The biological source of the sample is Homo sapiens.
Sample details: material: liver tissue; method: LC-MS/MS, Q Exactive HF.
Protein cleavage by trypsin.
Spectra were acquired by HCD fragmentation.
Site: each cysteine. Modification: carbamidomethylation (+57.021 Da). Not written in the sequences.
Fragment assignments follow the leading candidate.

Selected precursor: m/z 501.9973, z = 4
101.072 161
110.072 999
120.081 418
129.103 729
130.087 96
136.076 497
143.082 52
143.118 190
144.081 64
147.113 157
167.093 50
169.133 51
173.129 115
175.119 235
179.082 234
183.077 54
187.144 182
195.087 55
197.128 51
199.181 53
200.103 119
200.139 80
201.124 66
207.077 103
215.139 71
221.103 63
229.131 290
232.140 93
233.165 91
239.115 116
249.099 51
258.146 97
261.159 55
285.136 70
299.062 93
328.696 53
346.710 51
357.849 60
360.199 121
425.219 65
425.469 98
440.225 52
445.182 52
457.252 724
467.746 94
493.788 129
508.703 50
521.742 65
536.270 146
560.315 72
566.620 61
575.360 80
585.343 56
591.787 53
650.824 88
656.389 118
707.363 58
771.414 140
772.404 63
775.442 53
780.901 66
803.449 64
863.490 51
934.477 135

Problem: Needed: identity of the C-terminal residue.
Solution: Arginine (R).

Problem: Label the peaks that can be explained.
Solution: 175.12 -> y_1, 232.14 -> y_2, 360.20 -> y_3, 457.25 -> y_4, 229.13 -> y_4^2+, 585.34 -> y_5, 656.39 -> y_6, 328.70 -> y_6^2+, 771.41 -> y_7, 934.48 -> y_8, 467.75 -> y_8^2+, 536.27 -> y_9^2+, 357.85 -> y_9^3+, 650.82 -> y_11^2+, 707.36 -> y_12^2+, 780.90 -> y_13^2+, 566.62 -> y_14^3+, 425.22 -> y_14^4+, 207.08 -> b_1, 445.18 -> b_3, 440.23 -> y_4-17, 591.79 -> y_10-17^2+, 179.08 -> a_1, 187.14 -> internal LT-28, 197.13 -> internal LT-18, 200.14 -> internal AK, 215.14 -> internal LT, 221.10 -> internal TH-18, 233.17 -> internal FL-28, 239.12 -> internal TH, 261.16 -> internal FL, 285.14 -> internal HF, 101.07 -> Imm-Q, 110.07 -> Imm-H, 120.08 -> Imm-F, 136.08 -> Imm-Y, 425.47 -> y_14^4+ isotope

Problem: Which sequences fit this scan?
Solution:
1. [+43.0058]-YTHFLTQHYDAKPQGR (prob. 99%)